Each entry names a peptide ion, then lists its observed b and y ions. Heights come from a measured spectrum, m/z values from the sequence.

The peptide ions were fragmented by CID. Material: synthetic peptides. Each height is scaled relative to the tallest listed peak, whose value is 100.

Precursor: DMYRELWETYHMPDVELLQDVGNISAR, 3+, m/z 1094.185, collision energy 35
<pre>
333.188 1 y3
446.272 2 y4
560.315 3 y5
566.239 2 b4
612.771 2 b9^2
617.337 14 y6
694.303 2 b10^2
695.282 3 b5
716.405 34 y7
762.832 79 b11^2
764.902 1 y14^2
808.366 8 b6
813.428 7 y15^2
828.353 51 b12^2
831.432 23 y8
876.879 4 b13^2
878.949 3 y16^2
934.393 41 b14^2
947.478 15 y17^2
959.490 33 y9
983.927 18 b15^2
994.445 13 b7
1029.010 5 y18^2
1048.448 36 b16^2
1072.575 34 y10
1079.533 9 y19^2
1104.990 9 b17^2
1123.488 17 b8
1144.055 3 y20^2
1161.532 24 b18^2
1185.659 19 y11
1224.535 16 b9
1225.561 25 b19^2
1237.094 5 y21^2
1283.075 38 b20^2
1293.636 5 y22^2
1314.701 19 y12
1332.609 17 b21^2
1361.120 5 b22^2
1387.599 52 b10
1413.770 22 y13
1418.141 7 b23^2
1436.208 1 y24^2
1474.683 12 b24^2
1518.199 4 b25^2
1524.658 15 b11
1528.797 5 y14
1553.718 3 b26^2
1625.849 100 y15
1655.698 23 b12
1756.890 11 y16
1893.949 2 y17
</pre>

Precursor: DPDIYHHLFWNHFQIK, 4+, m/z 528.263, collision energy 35
<pre>
213.087 4 b2
328.114 8 b3
439.693 2 b7^2
441.198 4 b4
457.244 19 y10^3
486.756 2 y7^2
496.235 4 b8^2
502.930 10 y11^3
535.324 4 y4
557.284 44 y12^3
560.290 6 y8^2
594.979 35 y13^3
616.832 4 y9^2
617.618 6 b14^3
633.321 100 y14^3
655.313 4 b15^3
662.809 4 b10^2
665.672 8 y15^3
685.362 8 y10^2
741.320 2 b6
753.891 2 y11^2
835.423 4 y12^2
</pre>

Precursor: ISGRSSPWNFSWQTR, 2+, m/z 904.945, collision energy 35
<pre>
276.167 3 y2
404.225 5 y3
414.246 14 b4
493.246 3 b9^2
501.278 6 b5
562.767 5 y8^2
588.310 19 b6
590.305 14 y4
610.296 6 b11^2
611.294 5 y9^2
654.810 6 y10^2
677.337 34 y5
685.363 5 b7
698.326 5 y11^2
703.336 6 b12^2
767.365 12 b13^2
776.376 17 y12^2
804.887 30 y13^2
817.889 14 b14^2
824.405 30 y6
848.403 22 y14^2
871.442 23 b8
938.448 23 y7
985.485 25 b9
1124.527 8 y8
1132.553 23 b10
1219.585 17 b11
1221.580 100 y9
1308.612 30 y10
1395.644 47 y11
1405.665 20 b12
1533.723 12 b13
1551.745 2 y12
1634.771 17 b14
</pre>

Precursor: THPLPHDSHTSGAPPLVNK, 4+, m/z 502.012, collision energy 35
<pre>
239.114 33 b2
261.156 2 y2
285.684 2 y5^2
334.211 67 y6^2
342.185 4 b6^2
360.224 1 y3
375.181 8 b10^3
398.240 11 y8^2
399.698 2 b7^2
404.191 9 b11^3
423.199 20 b12^3
441.561 14 y13^3
441.756 2 y9^2
443.214 2 b8^2
446.878 55 b13^3
449.251 3 b4
473.308 10 y4
479.229 11 b14^3
487.248 3 y14^3
511.744 3 b9^2
519.599 7 y15^3
546.303 2 b5
549.274 1 b16^3
557.293 2 y16^3
560.809 2 y11^2
562.268 2 b10^2
570.361 33 y5
582.297 4 b17^3
589.644 100 y17^3
604.325 2 y12^2
605.784 1 b11^2
634.294 6 b12^2
635.331 2 y18^3
661.839 7 y13^2
667.414 36 y6
669.813 55 b13^2
718.339 2 b14^2
730.368 1 y14^2
738.451 1 y7
778.894 16 y15^2
795.472 8 y8
823.408 4 b16^2
882.504 3 y9
</pre>

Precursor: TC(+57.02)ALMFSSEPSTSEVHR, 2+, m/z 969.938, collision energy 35
<pre>
312.178 2 y2
333.123 5 b3
411.246 5 y3
446.207 4 b4
540.289 3 y4
564.768 1 y10^2
577.247 4 b5
627.321 6 y5
681.818 2 y12^2
724.316 4 b6
728.369 5 y6
747.338 4 y13^2
803.880 2 y14^2
811.348 4 b7
815.401 3 y7
839.399 8 y15^2
898.380 3 b8
912.453 100 y8
919.414 2 y16^2
1027.422 10 b9
1041.496 17 y9
1124.475 1 b10
1128.528 23 y10
1215.560 39 y11
1312.555 1 b12
1362.628 33 y12
1493.669 12 y13
1528.629 2 b14
1606.753 3 y14
1627.698 2 b15
1677.790 1 y15
1764.757 4 b16
</pre>

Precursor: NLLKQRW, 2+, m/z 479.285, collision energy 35
<pre>
205.097 25 y1
228.134 38 b2
309.180 6 y4^2
341.218 47 b3
361.198 12 y2
365.722 50 y5^2
377.240 53 b6^2
422.264 47 y6^2
489.257 56 y3
597.372 3 b5
617.352 100 y4
730.436 97 y5
753.473 19 b6
</pre>

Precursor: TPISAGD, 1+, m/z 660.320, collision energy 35
<pre>
191.066 6 y2
199.108 7 b2
262.103 6 y3
312.192 66 b3
349.135 19 y4
399.224 49 b4
462.219 10 y5
470.261 100 b5
527.282 40 b6
559.272 19 y6
</pre>

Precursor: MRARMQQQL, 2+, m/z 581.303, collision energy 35
<pre>
258.147 9 b4^2
260.160 6 y2
288.149 15 b2
323.667 6 b5^2
388.219 27 y3
437.732 21 y7^2
451.726 70 b7^2
515.287 100 b4
516.278 100 y4
646.328 6 b5
647.318 9 y5
774.386 9 b6
803.419 6 y6
874.456 64 y7
902.445 9 b7
</pre>

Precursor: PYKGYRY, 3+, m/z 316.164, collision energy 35
<pre>
182.081 2 y1
195.113 2 b3^2
251.126 2 y3^2
261.123 4 b2
279.637 3 y4^2
338.182 7 y2
343.685 16 y5^2
383.206 5 b6^2
389.218 2 b3
425.216 100 y6^2
501.246 4 y3
558.267 32 y4
</pre>

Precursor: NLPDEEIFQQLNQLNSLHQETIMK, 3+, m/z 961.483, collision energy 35
<pre>
778.398 2 y13^2
834.941 1 y14^2
886.445 100 y7
898.970 2 y15^2
1036.533 7 y17^2
1093.075 3 y18^2
1157.597 2 y19^2
1222.118 1 y20^2
1279.631 2 y21^2
1328.158 42 y22^2
</pre>

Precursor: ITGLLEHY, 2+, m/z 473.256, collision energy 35
<pre>
182.081 5 y1
215.139 30 b2
272.160 5 b3
319.140 4 y2
337.679 2 y5^2
382.719 5 b7^2
385.245 11 b4
416.714 5 y7^2
448.183 12 y3
498.329 6 b5
561.267 28 y4
627.371 2 b6
674.351 4 y5
731.372 100 y6
764.430 9 b7
832.420 20 y7
</pre>

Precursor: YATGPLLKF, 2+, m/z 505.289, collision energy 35
<pre>
166.086 60 y1
235.108 100 b2
294.181 92 y2
309.205 12 y5^2
336.155 33 b3
388.239 35 y7^2
393.177 10 b4
407.265 18 y3
422.750 28 b8^2
423.758 28 y8^2
490.230 4 b5
520.349 2 y4
603.314 9 b6
617.402 22 y5
674.424 33 y6
716.398 38 b7
775.471 89 y7
844.493 19 b8
846.508 76 y8
</pre>

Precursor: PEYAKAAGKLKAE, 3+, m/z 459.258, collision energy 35
<pre>
148.060 9 y1
219.098 6 y2
227.103 21 b2
294.689 2 y5^2
323.200 4 y6^2
330.671 5 b6^2
347.193 5 y3
358.719 12 y7^2
366.190 8 b7^2
390.166 9 b3
394.701 15 b8^2
493.803 14 y10^2
515.290 2 b10^2
575.335 100 y11^2
579.338 14 b11^2
588.372 6 y5
589.298 15 b5
614.856 25 b12^2
639.856 47 y12^2
645.393 16 y6
660.335 5 b6
716.430 14 y7
731.372 3 b7
787.467 13 y8
788.394 7 b8
915.562 2 y9
1029.573 1 b10
</pre>

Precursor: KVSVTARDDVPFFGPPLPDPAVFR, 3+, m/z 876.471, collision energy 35
<pre>
322.187 4 y2
371.732 1 b7^2
401.216 4 y7^2
414.271 2 b4
421.256 2 y3
429.246 2 b8^2
457.758 2 y8^2
486.759 5 b9^2
492.293 2 y4
506.285 4 y9^2
515.319 3 b5
536.293 8 b10^2
554.811 100 y10^2
583.322 7 y11^2
584.820 8 b11^2
586.356 4 b6
589.346 82 y5
656.856 8 y12^2
658.354 14 b12^2
704.373 6 y6
730.390 6 y13^2
731.888 54 b13^2
742.457 7 b7
760.399 48 b14^2
778.917 58 y14^2
801.425 59 y7
808.925 45 b15^2
828.451 34 y15^2
857.484 25 b8
885.964 6 y16^2
913.994 38 b17^2
914.509 26 y8
943.478 6 y17^2
962.520 7 b18^2
972.511 20 b9
1011.562 41 y9
1020.033 68 b19^2
1021.528 23 y18^2
1057.047 9 y19^2
1068.560 4 b20^2
1071.579 41 b10
1104.078 2 b21^2
1107.571 10 y20^2
1108.615 50 y10
1153.613 10 b22^2
1157.105 8 y21^2
1165.636 44 y11
1168.632 5 b11
1200.621 31 y22^2
1227.147 9 b23^2
1250.155 10 y23^2
1312.705 11 y12
1315.700 9 b12
1459.773 3 y13
1462.769 15 b13
1519.790 31 b14
1556.826 3 y14
1655.894 2 y15
</pre>